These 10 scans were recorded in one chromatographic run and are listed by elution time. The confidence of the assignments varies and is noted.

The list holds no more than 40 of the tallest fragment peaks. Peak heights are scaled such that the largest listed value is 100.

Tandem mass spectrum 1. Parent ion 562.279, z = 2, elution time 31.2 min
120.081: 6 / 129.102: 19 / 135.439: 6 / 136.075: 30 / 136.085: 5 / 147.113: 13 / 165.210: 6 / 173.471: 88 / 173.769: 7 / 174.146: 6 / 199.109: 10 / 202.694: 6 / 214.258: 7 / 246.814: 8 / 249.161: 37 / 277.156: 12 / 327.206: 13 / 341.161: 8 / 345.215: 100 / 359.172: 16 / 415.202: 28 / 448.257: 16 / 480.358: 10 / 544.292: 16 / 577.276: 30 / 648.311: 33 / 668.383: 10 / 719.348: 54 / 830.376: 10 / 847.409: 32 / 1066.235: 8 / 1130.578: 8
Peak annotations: 577.28 -> y5, 648.31 -> y6 +A, 719.35 -> y7 +A, 847.41 -> y8 +Q, 277.16 -> b2 +YL, 359.17 -> y3-NH3, 830.38 -> y8-NH3, 415.20 -> y8-H2O²⁺, 249.16 -> a2, 136.08 -> imm Y
Assignment: YLQAASNNSR, 0.90
Calculated mass: 1122.5418 Da

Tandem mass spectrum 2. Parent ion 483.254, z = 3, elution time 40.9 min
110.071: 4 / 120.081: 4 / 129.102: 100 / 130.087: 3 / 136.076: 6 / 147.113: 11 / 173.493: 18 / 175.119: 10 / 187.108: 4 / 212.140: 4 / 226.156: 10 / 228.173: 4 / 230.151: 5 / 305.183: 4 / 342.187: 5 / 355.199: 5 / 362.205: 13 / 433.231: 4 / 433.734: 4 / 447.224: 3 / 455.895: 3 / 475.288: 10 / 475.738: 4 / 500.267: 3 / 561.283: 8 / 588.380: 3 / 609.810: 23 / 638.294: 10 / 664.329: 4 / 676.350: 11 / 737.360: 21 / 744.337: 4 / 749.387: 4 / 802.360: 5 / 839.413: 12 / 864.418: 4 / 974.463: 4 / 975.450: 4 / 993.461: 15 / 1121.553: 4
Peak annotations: 147.11 -> y1 +K, 305.18 -> y3 +SA, 362.21 -> y4 +G, 475.29 -> y5 +L, 588.38 -> y6 +L, 749.39 -> y7 +C(cm), 864.42 -> y8 +D, 993.46 -> y9 +E, 1121.55 -> y10 +K, 561.28 -> y10²⁺, 609.81 -> y11²⁺ +P, 230.15 -> b2 +TK, 129.10 -> y1-H2O, 130.09 -> y1-NH3, 975.45 -> y9-H2O, 212.14 -> b2-H2O, 355.20 -> internal PKE
Assignment: TKPKEDC(cm)LLGSAK, 0.99
Calculated mass: 1446.7388 Da

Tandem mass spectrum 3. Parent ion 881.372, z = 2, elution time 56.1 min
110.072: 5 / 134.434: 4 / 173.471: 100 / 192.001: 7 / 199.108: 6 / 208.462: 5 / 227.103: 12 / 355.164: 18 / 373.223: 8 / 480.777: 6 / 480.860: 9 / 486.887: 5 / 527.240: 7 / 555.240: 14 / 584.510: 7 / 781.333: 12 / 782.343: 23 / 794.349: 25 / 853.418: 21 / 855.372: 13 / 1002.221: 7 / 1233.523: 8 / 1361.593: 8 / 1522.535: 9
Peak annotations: 373.22 -> y3 +PTR, 855.37 -> y7, 1233.52 -> y10 +SYQ, 1361.59 -> y11 +Q, 794.35 -> y13²⁺ +PE, 781.33 -> y6-NH3, 355.16 -> internal PEQ
Assignment: SSPEQSYQGDM(ox)YPTR, 0.90
Calculated mass: 1760.7312 Da

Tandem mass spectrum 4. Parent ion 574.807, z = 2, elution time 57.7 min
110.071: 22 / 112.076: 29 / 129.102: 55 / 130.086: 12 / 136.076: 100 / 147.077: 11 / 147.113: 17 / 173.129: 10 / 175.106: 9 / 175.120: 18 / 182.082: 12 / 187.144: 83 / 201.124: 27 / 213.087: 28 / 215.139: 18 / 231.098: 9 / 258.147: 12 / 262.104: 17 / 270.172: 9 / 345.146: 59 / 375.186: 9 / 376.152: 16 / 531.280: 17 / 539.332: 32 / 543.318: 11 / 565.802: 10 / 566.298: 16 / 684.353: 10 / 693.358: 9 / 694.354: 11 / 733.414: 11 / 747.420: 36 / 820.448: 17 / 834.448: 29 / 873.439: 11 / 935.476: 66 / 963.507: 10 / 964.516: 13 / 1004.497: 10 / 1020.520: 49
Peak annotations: 175.12 -> y1 +R, 747.42 -> y7, 834.45 -> y8 +S, 963.51 -> y9 +E, 1020.52 -> y10 +G, 565.80 -> precursor-H2O²⁺, 566.30 -> precursor-NH3²⁺
Assignment: KGESPLGSFAR, 0.99
Calculated mass: 1147.5986 Da

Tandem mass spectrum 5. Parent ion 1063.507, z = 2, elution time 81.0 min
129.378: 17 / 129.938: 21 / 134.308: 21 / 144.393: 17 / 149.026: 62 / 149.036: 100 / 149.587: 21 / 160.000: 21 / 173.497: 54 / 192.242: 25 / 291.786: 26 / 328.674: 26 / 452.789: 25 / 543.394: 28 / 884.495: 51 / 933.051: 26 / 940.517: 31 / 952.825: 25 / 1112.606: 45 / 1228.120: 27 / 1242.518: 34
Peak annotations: 884.50 -> y8, 1112.61 -> y10 +VE, 1242.52 -> b11
Assignment: GVSTLC(cm)EEHVEPETTLPAR, 0.60

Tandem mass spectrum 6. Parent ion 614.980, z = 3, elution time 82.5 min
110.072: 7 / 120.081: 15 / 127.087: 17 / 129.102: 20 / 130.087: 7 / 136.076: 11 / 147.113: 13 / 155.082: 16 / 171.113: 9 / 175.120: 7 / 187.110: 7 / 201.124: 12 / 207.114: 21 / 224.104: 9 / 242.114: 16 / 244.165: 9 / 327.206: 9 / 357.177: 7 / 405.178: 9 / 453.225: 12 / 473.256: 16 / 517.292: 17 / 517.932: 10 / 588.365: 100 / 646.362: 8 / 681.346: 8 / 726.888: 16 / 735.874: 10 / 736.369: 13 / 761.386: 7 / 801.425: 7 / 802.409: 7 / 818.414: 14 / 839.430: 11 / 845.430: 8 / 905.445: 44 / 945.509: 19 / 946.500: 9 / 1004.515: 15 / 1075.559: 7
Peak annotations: 147.11 -> y1 +K, 244.17 -> y2 +P, 405.18 -> y3 +C(cm), 646.36 -> y5 +IK, 761.39 -> y6 +D, 818.41 -> y7 +G, 905.45 -> y8 +S, 453.23 -> y8²⁺, 1004.52 -> y9 +V, 1075.56 -> y10 +A, 801.43 -> y15²⁺, 155.08 -> b2 +GP, 242.11 -> b3 +S, 839.43 -> b9, 129.10 -> y1-H2O, 130.09 -> y1-NH3, 735.87 -> y14-H2O²⁺, 736.37 -> y14-NH3²⁺, 224.10 -> b3-H2O, 127.09 -> a2, 171.11 -> internal AV, 187.11 -> internal VS, 201.12 -> internal SL, 357.18 -> internal GDLA
Assignment: GPSLQGDLAVSGDIKC(cm)PK, 0.99
Calculated mass: 1841.9193 Da

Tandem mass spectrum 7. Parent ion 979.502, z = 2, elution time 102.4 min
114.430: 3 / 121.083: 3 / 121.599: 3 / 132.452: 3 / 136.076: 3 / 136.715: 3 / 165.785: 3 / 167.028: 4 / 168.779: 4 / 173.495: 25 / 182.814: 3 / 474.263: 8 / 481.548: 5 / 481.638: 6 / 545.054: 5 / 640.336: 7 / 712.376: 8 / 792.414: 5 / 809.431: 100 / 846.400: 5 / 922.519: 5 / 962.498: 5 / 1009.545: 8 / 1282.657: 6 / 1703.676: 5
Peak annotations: 712.38 -> y6, 809.43 -> y7 +P, 922.52 -> y8 +I, 1009.55 -> y9 +S, 1282.66 -> y11 +SW
Assignment: STTSLSVSWSIPPPQQSR, 0.90
Calculated mass: 1956.9905 Da

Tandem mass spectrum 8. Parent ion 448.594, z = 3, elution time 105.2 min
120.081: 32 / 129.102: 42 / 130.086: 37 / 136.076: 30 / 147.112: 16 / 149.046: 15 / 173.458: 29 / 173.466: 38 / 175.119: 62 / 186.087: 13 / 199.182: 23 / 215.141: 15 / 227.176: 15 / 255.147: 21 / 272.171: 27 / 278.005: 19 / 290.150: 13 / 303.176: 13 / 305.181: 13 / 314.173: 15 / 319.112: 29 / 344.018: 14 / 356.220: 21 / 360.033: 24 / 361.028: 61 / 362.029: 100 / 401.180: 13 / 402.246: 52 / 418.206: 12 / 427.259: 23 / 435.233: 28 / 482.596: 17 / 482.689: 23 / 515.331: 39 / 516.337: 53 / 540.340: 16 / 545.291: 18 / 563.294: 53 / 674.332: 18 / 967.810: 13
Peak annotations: 175.12 -> y1 +R, 272.17 -> y2 +P, 435.23 -> y3 +Y, 563.29 -> y4 +Q, 227.18 -> b2 +LL, 356.22 -> b3 +E, 540.34 -> b5 +LA, 255.15 -> y2-NH3, 418.21 -> y3-NH3, 674.33 -> y5-NH3, 199.18 -> a2, 314.17 -> internal ELA, 427.26 -> internal LELA, 136.08 -> imm Y
Assignment: LLELALQQYPR, 0.99
Calculated mass: 1342.7609 Da

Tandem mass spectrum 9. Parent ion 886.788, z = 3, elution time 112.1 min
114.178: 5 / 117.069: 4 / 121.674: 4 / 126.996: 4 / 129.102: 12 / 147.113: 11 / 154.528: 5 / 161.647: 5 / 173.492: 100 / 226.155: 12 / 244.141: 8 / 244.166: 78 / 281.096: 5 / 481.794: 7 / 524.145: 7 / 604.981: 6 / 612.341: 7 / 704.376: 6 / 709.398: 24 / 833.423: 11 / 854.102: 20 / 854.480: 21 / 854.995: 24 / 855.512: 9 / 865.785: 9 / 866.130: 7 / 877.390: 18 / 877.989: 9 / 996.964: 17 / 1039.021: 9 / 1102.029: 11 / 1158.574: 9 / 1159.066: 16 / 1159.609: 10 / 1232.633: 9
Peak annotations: 147.11 -> y1 +K, 244.17 -> y2 +P, 1039.02 -> y18²⁺, 1159.61 -> y20²⁺ +QL, 996.96 -> b18²⁺, 1102.03 -> b20²⁺ +PI, 1158.57 -> b21²⁺ +L, 129.10 -> y1-H2O, 226.16 -> a3, 1159.07 -> b21²⁺ iso1
Assignment: VPGSQLTLGYM(ox)EEHGFTEPILVPK, 0.90
Calculated mass: 2657.3411 Da

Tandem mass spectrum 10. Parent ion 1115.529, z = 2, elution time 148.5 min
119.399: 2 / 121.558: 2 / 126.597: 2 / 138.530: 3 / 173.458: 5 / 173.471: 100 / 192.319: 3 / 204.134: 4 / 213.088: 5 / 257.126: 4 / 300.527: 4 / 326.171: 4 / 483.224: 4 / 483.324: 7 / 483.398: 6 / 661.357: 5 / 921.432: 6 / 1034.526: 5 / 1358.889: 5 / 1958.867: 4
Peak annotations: 204.13 -> y2 +GK, 661.36 -> y7, 921.43 -> y9 +C(cm)V, 1034.53 -> y10 +L
Assignment: SIQQGFC(cm)FNILC(cm)VGETGIGK, 0.60

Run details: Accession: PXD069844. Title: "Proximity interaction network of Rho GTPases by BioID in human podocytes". Source organism: Homo sapiens. The sample: material: immortalized podocytes, streptavidin pulldown; treatment: BioID bait Cdc42; genotype: wild type. Protease for the digest: trypsin. The spectra were recorded on Orbitrap Fusion.